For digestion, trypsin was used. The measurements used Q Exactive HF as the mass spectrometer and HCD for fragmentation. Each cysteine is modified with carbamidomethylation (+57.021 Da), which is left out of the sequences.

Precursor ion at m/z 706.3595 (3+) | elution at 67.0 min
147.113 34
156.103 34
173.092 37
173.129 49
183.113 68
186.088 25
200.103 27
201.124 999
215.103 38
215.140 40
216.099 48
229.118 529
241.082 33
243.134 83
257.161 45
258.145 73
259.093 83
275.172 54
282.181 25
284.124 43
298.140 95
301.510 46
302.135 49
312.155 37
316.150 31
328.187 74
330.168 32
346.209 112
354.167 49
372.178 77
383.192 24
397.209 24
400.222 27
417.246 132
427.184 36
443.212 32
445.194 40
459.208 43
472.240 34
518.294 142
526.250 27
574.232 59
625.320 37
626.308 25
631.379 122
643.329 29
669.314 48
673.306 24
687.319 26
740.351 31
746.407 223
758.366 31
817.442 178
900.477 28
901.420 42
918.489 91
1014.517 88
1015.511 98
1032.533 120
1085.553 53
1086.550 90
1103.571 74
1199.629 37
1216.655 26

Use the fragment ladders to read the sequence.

The precursor sits at m/z 706.3595 with charge 3+, so the neutral mass is 2116.057 Da.

y ladder as read from the C-terminus, with water plus a proton (19.018) as the base:
y1 147.113: +128.095 = K
y2 275.172: +128.059 = Q
y3 346.209: +71.037 = A
y4 417.246: +71.037 = A
y5 518.294: +101.048 = T
y6 631.379: +113.085 = L/I
y7 746.407: +115.028 = D
y8 817.442: +71.035 = A
y9 918.489: +101.047 = T
y10 1032.533: +114.044 = N
y11 1103.571: +71.038 = A
y12 1216.655: +113.084 = L/I
MH+ exceeds the last y ion by 900.41, corresponding to a gap of unknown composition

b series (read from the N-terminus; start 1.007, a proton):
b2 229.118: +228.111 = tentatively D + L/I, or E + V, or M + P, order unknown
b3 328.187: +99.069 = V
b4 443.212: +115.025 = D
b6 643.329: +200.117 = tentatively L/I + S, or T + V, order unknown
b8 901.420: +258.091 = a gap consistent with E + E

That gives {228.111}VD{200.117}{258.091}LANTADLTAAQK; these steps do not settle the rest. Read L as L or I.

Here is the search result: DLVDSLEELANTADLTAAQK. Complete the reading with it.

228.111 = DL (calculated 228.111)
200.117 = SL (calculated 200.116)
258.091 = EE (calculated 258.085)
Its calculated mass is 2116.054 Da, and the precursor gives 2116.057.

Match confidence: high
Interpreted peaks: 147.113 = y1 +K, 275.172 = y2 +Q, 346.209 = y3 +A, 417.246 = y4 +A, 518.294 = y5 +T, 631.379 = y6 +L, 746.407 = y7 +D, 817.442 = y8 +A, 918.489 = y9 +T, 1032.533 = y10 +N, 1103.571 = y11 +A, 1216.655 = y12 +L, 229.118 = b2 +DL, 328.187 = b3 +V, 443.212 = b4 +D, 643.329 = b6 +SL, 901.420 = b8 +EE, 257.161 = y2-H2O, 258.145 = y2-NH3, 400.222 = y4-NH3, 900.477 = y9-H2O, 1015.511 = y10-NH3, 1086.550 = y11-NH3, 1199.629 = y12-NH3, 625.320 = b6-H2O, 201.124 = a2, 173.092 = int TA, 186.088 = int AN, 200.103 = int AQ, 215.103 = int VD, 215.140 = int LT, 216.099 = int NT, 241.082 = int EE-H2O, 243.134 = int LE, 259.093 = int EE, 284.124 = int VDS-H2O, 298.140 = int DSL-H2O, 302.135 = int VDS, 312.155 = int SLE-H2O, 316.150 = int DSL, 330.168 = int SLE, 354.167 = int LEE-H2O, 372.178 = int LEE, 445.194 = int DSLE, 459.208 = int SLEE